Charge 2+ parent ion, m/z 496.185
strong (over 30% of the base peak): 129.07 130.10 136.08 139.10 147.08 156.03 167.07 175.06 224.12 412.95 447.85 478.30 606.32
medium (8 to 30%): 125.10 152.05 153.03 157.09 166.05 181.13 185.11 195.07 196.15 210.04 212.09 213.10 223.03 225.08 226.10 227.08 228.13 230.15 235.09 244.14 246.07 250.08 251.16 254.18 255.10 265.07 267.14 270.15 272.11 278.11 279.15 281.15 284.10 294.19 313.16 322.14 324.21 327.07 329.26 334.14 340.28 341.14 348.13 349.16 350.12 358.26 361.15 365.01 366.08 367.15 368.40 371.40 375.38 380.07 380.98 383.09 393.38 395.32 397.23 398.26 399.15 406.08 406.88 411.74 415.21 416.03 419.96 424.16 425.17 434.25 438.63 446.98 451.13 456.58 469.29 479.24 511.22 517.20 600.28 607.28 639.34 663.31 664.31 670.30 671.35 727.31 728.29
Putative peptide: S[Phospho]PGGSTMM[Oxidation]K (confidence 0.80) / S[Phospho]PGGSTM[Oxidation]MK (confidence 0.20)
Organism: Mus musculus
Annotation for the first candidate:
  129.07 y1-H2O+
  147.08 y1+
  167.07 b2-H3PO4+
  224.12 b3-H3PO4+
  265.07 b2+
  281.15 b4-H3PO4+
  294.19 y2+
  322.14 b3+
  412.95 y8++
  425.17 y3+
  469.29 b6-H3PO4+
  600.28 b7-H3PO4+
  670.30 y6+
  671.35 y6+ isotope
  727.31 y7+
  728.29 y7+ isotope

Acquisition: The sample analysed here came from Mus musculus. What were the spectra measured on? Orbitrap Fusion Lumos. MS2 resolution: low (0.5 m/z tolerance).